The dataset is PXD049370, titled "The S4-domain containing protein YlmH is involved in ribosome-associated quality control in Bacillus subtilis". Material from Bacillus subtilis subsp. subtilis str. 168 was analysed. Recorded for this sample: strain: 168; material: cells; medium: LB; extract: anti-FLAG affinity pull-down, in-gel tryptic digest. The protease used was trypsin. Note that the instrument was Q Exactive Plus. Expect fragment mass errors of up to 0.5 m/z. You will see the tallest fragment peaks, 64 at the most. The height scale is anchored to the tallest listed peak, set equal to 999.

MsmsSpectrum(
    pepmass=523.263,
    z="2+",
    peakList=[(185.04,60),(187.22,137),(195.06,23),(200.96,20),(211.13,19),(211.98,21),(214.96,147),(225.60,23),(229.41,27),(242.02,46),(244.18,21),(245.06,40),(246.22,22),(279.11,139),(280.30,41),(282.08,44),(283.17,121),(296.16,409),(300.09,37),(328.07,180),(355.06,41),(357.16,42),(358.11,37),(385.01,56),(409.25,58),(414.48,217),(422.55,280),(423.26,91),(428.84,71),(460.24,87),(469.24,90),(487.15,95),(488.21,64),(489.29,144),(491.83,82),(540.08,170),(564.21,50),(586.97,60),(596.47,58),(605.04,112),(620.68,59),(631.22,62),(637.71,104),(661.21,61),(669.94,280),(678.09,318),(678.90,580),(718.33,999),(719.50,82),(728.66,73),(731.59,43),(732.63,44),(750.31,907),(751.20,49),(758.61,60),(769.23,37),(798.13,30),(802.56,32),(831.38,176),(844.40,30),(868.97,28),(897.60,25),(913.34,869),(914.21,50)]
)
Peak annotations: y2 at 296.16 | y3 at 409.25 | y6 at 718.33 | y7 at 831.38 | b2 at 214.96 | b3 at 328.07 | b5 at 540.08 | b7 at 750.31 | b8 at 913.34 | y2-NH3 at 279.11 | a2 at 187.22 | a3 at 300.09 | y6 iso1 at 719.50 | b7 iso1 at 751.20 | b8 iso1 at 914.21
First choice: DVLPDPIYN (0.99)
Chemical formula: C48H72N10O16 | Theoretical neutral mass: 1044.5128 Da | Intensity explained: 52% | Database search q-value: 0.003 | From protein: Small ribosomal subunit protein uS7 (rpsG, P21469) | Residues: 11-19 | Species: Bacillus subtilis | Measured neutral mass: 1044.511 Da | Order not fixed by the main ion series: D1-V2, P4-D5